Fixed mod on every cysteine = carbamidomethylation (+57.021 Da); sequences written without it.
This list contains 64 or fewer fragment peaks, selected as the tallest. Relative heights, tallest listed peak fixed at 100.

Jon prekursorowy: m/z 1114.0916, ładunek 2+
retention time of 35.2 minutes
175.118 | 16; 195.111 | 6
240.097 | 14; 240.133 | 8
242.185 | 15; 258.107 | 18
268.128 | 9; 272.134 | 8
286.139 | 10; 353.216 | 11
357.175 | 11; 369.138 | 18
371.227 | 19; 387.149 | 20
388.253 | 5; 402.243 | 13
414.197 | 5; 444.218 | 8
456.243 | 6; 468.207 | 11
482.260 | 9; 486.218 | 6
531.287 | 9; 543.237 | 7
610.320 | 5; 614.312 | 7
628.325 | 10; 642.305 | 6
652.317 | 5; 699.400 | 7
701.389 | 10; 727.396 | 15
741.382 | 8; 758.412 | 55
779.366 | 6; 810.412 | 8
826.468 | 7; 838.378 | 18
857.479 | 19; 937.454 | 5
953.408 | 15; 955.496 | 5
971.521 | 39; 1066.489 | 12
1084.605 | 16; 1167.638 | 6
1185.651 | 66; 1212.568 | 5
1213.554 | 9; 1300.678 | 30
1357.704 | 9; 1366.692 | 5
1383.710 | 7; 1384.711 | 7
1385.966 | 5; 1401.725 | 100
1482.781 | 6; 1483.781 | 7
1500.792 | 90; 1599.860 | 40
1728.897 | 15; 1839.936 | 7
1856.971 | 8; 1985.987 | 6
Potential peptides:
1. LKEQEVVTDTINVGGIEINR: very high
Mods: none
Error: -7.6 ppm
Backbone bonds with an ion: 16 of 19
Protein match: Phosphate regulon transcriptional regulatory protein PhoB (Fjoh_0544, A5FMJ1)
Organism: Flavobacterium johnsoniae
Observed mass: 2226.169 Da
Explained peaks:
mz,ion
175.118,y1
240.097,int(EQ-H2O)
242.185,b2
258.107,int(EQ)
272.134,y2-NH3
353.216,b3-H2O
357.175,int(QEV)
369.138,int(EQE-H2O)
371.227,b3
387.149,int(EQE)
402.243,y3
456.243,int(QEVV)
482.260,b4-NH3
486.218,int(EQEV)
531.287,y4
610.320,b5-H2O
628.325,b5
699.400,a6
701.389,y6
727.396,b6
741.382,y7-NH3
758.412,y7
826.468,b7
857.479,y8
971.521,y9
1084.605,y10
1167.638,y11-H2O
1185.651,y11
1300.678,y12
1383.710,y13-H2O
1384.711,y13-H2O isotope
1401.725,y13
1482.781,y14-H2O
1483.781,y14-H2O isotope
1500.792,y14
1599.860,y15
1728.897,y16
1839.936,y17-NH3
1856.971,y17
1985.987,y18

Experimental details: organism=Flavobacterium johnsoniae UW101. Experimental condition: strain: UW101; material: soluble fraction; extract: SDS-PAGE gel bands, trypsin digest. Digestion: trypsin. Mass spectrometer: Orbitrap Fusion Lumos.